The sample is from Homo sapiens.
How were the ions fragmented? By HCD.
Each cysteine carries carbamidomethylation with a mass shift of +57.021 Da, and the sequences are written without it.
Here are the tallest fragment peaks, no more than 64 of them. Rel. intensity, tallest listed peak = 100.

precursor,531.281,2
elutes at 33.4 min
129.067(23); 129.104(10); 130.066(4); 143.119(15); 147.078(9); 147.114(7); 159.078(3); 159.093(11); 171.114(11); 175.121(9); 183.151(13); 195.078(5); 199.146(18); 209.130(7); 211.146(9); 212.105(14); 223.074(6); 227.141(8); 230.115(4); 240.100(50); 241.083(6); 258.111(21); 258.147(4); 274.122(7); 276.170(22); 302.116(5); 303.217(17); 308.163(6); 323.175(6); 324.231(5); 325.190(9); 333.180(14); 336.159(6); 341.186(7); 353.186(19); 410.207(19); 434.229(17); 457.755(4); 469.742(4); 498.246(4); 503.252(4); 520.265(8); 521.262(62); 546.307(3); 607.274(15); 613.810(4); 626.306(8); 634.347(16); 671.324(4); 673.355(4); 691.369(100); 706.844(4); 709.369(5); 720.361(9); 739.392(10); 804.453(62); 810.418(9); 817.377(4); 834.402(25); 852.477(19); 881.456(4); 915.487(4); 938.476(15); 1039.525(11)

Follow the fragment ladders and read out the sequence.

The precursor has m/z 531.281 and charge 2+, which gives a neutral mass of 1060.547 Da.

Series: y; read from: C-terminus; start: water plus a proton (19.018):
y1 147.114: +128.096 = K
y? 333.180: +186.066 = a gap that could be W, or A + D, or E + G
y? 434.229: +101.049 = T
y? 521.262: +87.033 = S
y? 634.347: +113.085 = L/I
y? 691.369: +57.022 = G
y? 804.453: +113.084 = L/I
Remaining mass between the last y ion and MH+: 257.10 = a gap that could be A + W, or C(+57.02) + P, or E + Q

Putting the steps together: <gap 257.10>LGLST<gap 186.066>K. This is not a full sequence. Read L as L or I.

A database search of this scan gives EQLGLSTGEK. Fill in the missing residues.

EQ accounts for the 257.10 gap (calc. 257.101).
GE accounts for the 186.066 gap (calc. 186.064).
The peptide's calculated mass is 1060.540 Da.

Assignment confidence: very strong
Ion assignments: 129.104: y1-H2O, 143.119: internal LG-CO, 147.114: y1, 159.078: internal TG, 171.114: internal LG, 230.115: a2, 240.100: b2-H2O, 241.083: b2-NH3, 258.111: b2, 258.147: y2-H2O, 333.180: y3, 353.186: b3-H2O, 410.207: b4-H2O, 434.229: y4, 457.755: y9-H2O 2+, 503.252: y5-H2O, 521.262: y5, 634.347: y6, 673.355: y7-H2O, 691.369: y7, 804.453: y8, 915.487: y9-NH3